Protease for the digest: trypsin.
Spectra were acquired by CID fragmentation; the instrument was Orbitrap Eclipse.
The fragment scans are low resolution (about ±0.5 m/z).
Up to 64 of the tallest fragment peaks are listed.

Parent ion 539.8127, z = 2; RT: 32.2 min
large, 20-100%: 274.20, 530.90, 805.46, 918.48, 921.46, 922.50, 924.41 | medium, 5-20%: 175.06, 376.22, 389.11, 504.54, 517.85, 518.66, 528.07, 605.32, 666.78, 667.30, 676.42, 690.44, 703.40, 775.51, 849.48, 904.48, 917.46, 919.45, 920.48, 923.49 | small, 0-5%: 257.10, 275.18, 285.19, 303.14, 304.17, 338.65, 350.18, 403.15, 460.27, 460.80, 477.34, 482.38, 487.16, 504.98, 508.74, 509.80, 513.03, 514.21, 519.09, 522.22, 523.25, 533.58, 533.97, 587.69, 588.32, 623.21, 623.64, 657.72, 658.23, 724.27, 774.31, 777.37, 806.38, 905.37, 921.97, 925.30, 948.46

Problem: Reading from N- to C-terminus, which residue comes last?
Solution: The residue is arginine (R).

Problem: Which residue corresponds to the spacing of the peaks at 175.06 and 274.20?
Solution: The observed gap, 99.14, agrees with the residue mass of valine (V), 99.07.

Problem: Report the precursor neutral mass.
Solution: 1077.611 Da; that is (m/z − 1.00728) times 2.

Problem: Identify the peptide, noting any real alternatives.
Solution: [+304.2071]-ATQAEVR
Probability correct: 0.99
Other possibilities: nothing close

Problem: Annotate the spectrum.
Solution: y1 175.06; y2-17 257.10; y2 274.20; b1 376.22; y3 403.15; b2 477.34; precursor-18(2+) 530.90; b3-17 588.32; b3 605.32; b4 676.42; y6 703.40; b5 805.46; b5 13C 806.38; b6 904.48; b6 13C 905.37